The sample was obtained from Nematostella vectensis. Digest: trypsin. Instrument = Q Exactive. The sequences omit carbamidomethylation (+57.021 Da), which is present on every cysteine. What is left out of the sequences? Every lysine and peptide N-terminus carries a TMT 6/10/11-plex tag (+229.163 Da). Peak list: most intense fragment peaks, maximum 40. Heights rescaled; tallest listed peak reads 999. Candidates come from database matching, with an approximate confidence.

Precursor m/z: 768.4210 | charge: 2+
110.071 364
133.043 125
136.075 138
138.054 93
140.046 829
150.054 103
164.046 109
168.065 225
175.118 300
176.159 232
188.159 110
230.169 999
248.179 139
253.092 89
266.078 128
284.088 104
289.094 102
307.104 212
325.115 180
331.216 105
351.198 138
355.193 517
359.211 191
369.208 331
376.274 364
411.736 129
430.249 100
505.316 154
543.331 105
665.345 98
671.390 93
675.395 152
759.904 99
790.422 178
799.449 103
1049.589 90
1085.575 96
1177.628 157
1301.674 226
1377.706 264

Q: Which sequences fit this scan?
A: EALQQTGQYLR (prob. 99%)

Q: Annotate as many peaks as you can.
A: 136.075 -> imm Y, 175.118 -> y1, 230.169 -> intact tag, 331.216 -> a1, 359.211 -> b1, 430.249 -> b2, 543.331 -> b3, 671.390 -> b4, 759.904 -> precursor-NH3++, 799.449 -> b5, 1085.575 -> b8, 1177.628 -> y10

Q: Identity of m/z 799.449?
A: Ion b5 is the peak at m/z 799.449: the first 5 residues (EALQQ), charge 1+.

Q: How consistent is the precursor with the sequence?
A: Compared with the calculated m/z (768.4226), the error amounts to -2.1 ppm.